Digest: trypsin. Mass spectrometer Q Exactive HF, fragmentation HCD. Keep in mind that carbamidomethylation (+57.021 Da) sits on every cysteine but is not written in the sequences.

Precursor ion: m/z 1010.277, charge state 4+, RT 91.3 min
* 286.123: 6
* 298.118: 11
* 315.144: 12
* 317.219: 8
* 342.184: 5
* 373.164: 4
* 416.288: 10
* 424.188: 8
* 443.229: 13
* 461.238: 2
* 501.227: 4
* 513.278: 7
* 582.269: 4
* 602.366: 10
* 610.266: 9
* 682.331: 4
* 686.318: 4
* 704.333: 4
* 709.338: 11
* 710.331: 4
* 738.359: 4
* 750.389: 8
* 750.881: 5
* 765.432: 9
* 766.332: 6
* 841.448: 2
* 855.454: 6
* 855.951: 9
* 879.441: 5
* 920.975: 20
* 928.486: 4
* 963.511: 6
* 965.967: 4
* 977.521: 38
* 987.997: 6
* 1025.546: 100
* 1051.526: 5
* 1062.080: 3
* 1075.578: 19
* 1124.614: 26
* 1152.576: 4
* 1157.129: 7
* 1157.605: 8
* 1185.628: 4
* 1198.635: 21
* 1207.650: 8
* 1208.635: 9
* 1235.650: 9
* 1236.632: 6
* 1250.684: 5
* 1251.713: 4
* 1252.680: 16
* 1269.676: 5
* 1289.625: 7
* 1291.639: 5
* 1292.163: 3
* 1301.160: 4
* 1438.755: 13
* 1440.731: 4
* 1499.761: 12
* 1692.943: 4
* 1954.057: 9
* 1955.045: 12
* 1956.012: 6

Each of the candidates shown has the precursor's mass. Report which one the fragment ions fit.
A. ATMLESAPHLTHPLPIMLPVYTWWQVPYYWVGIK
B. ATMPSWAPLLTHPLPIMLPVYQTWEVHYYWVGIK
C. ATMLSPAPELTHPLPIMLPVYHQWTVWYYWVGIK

A
b and y ions matched: 23 for A, 6 for B and 7 for C.

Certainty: confident
Assignments: y3 = 317.219, y4 = 416.288, y5 = 602.366, y6 = 765.432, y7 = 928.486, y8 = 1025.546, y8 2+ = 513.278, y9 = 1124.614, y10 = 1252.680, y11 = 1438.755, b7 = 704.333, b10 = 1051.526, b11 = 1152.576, b12 = 1289.625, b14 = 1499.761, b14 2+ = 750.389, b16 2+ = 855.454, b17 2+ = 920.975, b18 = 1954.057, b18 2+ = 977.521, b20 2+ = 1075.578, b21 2+ = 1157.129, b22 2+ = 1207.650, y10-NH3 = 1235.650, b3-H2O = 286.123, b7-H2O = 686.318, b22-H2O 2+ = 1198.635, WQ internal = 315.144, PIM internal = 342.184, WW internal = 373.164, PYY internal = 424.188, PVYT internal = 461.238, WWQ internal = 501.227, PYYW internal = 610.266, PYYWV internal = 709.338, b16 2+ isotope = 855.951, b18 isotope = 1955.045